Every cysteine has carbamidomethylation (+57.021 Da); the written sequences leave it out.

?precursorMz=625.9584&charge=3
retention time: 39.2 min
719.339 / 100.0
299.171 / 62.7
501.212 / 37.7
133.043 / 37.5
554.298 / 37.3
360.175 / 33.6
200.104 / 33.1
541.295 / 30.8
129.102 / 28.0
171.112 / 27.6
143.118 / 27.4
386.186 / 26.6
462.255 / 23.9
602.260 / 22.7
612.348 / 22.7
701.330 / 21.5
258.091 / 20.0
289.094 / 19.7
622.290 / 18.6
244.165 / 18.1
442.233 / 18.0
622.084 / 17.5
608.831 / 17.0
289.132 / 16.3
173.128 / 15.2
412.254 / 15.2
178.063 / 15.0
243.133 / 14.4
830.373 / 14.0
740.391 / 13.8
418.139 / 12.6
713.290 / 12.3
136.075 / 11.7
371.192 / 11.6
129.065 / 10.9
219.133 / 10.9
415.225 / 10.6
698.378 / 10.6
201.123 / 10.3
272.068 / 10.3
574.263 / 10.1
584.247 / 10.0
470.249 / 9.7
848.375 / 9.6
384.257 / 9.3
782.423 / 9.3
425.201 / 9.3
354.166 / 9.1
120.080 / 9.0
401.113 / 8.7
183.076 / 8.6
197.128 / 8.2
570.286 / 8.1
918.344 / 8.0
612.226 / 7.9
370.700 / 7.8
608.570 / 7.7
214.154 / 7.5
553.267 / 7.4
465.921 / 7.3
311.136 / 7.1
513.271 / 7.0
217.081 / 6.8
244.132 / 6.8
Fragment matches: {"719.34": "y6", "299.17": "b3", "501.21": "int PCKD", "133.04": "Imm-C(cam)", "360.18": "y6 2+", "541.30": "b5", "171.11": "b2", "143.12": "a2", "386.19": "int PCK", "462.26": "y4", "602.26": "int PCKDT", "701.33": "y6-H2O", "622.29": "y5", "412.25": "b4", "830.37": "y7-H2O", "740.39": "b7", "418.14": "int CQE", "371.19": "int QLE", "219.13": "y2", "201.12": "y2-H2O", "848.38": "y7", "384.26": "a4"}
Rank 1: VAQLEAQCQEPCKDTV
Probability correct: 99%
Mods: only the fixed ones; Precursor mass error: +1.7 ppm; Explained intensity: 52%; Backbone bonds with an ion: 10 of 15; From protein: Fibrinogen gamma chain (FGG, P02679); Protein's organism: Homo sapiens; Measured neutral mass: 1874.853 Da

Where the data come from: Taxon: Homo sapiens. Conditions of this sample: material: L-PRF conditioned medium; extract: conditioned medium, 3 kDa ultrafiltration. Digestion of the proteins employed trypsin. The spectra come from LTQ Orbitrap Elite, and fragmentation was by HCD.